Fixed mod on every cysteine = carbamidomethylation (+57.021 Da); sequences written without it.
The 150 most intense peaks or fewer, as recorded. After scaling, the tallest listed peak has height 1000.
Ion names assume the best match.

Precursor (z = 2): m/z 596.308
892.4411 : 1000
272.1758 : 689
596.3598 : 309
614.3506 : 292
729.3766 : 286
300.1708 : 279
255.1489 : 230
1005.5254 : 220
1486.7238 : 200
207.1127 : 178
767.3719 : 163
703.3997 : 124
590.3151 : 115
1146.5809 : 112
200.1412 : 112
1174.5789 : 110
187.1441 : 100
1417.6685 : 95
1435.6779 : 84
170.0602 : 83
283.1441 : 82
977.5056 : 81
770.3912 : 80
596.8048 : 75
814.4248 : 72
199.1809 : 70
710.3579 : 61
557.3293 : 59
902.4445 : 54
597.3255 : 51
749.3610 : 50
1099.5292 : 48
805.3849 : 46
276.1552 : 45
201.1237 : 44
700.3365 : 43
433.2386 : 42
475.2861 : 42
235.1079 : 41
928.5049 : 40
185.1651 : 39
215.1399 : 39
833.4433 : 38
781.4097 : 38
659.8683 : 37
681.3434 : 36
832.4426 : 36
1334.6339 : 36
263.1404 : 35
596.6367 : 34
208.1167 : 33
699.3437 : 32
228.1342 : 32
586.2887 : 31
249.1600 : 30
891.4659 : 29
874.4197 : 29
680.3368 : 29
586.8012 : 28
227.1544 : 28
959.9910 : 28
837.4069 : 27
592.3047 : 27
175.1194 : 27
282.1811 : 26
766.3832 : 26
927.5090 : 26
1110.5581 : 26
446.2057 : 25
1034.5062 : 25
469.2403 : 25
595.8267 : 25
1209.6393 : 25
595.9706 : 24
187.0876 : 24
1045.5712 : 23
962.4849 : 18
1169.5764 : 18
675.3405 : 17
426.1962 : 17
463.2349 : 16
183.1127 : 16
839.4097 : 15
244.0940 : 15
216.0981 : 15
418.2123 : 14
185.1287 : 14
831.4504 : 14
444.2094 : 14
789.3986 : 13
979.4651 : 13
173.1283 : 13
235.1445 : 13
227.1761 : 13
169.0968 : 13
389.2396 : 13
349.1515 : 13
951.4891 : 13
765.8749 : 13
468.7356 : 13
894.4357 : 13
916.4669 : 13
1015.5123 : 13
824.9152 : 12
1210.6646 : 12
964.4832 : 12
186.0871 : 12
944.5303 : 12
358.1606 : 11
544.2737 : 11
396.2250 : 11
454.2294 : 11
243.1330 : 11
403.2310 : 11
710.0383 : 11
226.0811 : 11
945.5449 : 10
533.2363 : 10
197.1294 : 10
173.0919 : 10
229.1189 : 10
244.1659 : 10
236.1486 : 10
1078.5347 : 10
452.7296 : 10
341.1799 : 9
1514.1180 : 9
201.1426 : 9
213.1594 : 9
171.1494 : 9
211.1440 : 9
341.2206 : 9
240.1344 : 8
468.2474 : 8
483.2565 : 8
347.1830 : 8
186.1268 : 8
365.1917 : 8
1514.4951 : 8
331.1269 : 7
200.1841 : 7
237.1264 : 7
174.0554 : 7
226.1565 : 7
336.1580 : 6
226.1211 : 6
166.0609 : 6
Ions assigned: 169.0968 -> int(PA), 185.1287 -> int(AL), 215.1399 -> int(LE-CO), 243.1330 -> int(LE), 272.1758 -> a(2), 276.1552 -> y(2), 282.1811 -> int(PAL), 300.1708 -> b(2), 365.1917 -> y(7)++, 389.2396 -> y(3), 463.2349 -> b(3), 557.3293 -> y(5), 614.3506 -> y(6), 729.3766 -> y(7), 892.4411 -> y(8), 1005.5254 -> y(9)
Peptide matches:
* WLYDGPALEK [firm]
PTMs: none; Elemental formula: C57H82N12O16; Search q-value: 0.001; Measured neutral mass: 1190.601 Da; Order not fixed by the main ion series: P6-A7, E9-K10

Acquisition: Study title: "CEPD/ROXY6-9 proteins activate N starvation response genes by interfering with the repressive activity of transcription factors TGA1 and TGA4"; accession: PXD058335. Organism(s): Arabidopsis thaliana. Conditions of this sample: strain: Col-0; material: root; treatment: biotin 150 µM, 1 h; extract: streptavidin pull-down of biotinylated proteins. Cleavage enzyme: trypsin. Measurements were performed with Q Exactive HF as the instrument. Fragment m/z values are singly charged equivalents where a charge could be assigned, and as recorded otherwise.